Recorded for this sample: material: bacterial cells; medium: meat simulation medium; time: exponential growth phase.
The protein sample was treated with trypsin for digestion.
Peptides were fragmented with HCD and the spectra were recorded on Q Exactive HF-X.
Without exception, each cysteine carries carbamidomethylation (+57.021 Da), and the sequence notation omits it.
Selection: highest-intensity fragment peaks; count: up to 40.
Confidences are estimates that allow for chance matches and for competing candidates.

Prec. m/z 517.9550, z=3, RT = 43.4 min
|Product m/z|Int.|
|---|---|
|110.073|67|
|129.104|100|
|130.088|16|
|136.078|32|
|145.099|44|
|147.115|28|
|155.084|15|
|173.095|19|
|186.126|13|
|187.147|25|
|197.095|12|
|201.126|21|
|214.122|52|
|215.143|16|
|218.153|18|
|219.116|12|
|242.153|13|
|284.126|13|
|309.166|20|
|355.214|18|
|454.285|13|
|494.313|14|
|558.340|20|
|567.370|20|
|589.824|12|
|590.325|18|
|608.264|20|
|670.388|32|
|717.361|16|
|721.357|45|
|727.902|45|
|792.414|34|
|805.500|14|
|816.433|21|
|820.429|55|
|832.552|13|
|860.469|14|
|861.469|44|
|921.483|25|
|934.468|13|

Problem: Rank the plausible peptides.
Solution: PDFRPGDTVIVHAK
Assignment confidence: 99%

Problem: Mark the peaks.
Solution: 110.073 -> imm. H, 129.104 -> y_1-18, 130.088 -> y_1-17, 147.115 -> y_1, 201.126 -> y_2-17, 218.153 -> y_2, 355.214 -> y_3, 454.285 -> y_4, 567.370 -> y_5, 590.325 -> b_11-18^2, 670.388 -> y_12^2, 727.902 -> y_13^2

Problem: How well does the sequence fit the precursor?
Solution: m/z calculated: 517.9475. Resulting error: +14.6 ppm.